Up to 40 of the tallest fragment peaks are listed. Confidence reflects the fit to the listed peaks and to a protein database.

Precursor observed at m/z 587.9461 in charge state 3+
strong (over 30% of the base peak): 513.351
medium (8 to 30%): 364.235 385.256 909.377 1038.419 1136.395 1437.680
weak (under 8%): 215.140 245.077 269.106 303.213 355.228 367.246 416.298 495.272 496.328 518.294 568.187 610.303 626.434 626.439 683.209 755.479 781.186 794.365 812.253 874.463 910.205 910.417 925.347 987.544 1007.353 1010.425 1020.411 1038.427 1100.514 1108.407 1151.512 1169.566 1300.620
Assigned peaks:
mz,ion
303.213,y2 +RK
416.298,y3 +I
513.351,y4 +P
626.434,y5 +I
755.479,y6 +E
364.235,b3 +LLH
495.272,b4 +M
610.303,b5 +D
1007.353,b8 +S(ph)DD
1136.395,b9 +E
496.328,y4-NH3
1300.620,y11-H3PO4
1437.680,y12-H3PO4
909.377,b8-H3PO4
1038.419,b9-H3PO4
1151.512,b10-H3PO4
1108.407,a9
245.077,internal-DE
269.106,internal-HM
367.246,internal-PIR
ID: LLHMDS(ph)DDEIPIRK
Conf.: 0.99
Modifications: phosphorylation on S6
Error: -0.2 ppm
Explained intensity: 75%
Backbone bonds with an ion: 8 of 13
Protein's organism: Homo sapiens

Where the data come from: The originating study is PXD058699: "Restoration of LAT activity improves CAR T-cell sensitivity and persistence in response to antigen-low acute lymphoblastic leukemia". In terms of species, the sample is from Homo sapiens. Cleavage enzyme: trypsin. Tandem mass spectra were obtained on Q Exactive HF-X. Peaks come from MaxQuant's processed lists, in which most multiply charged fragments are given as 1+.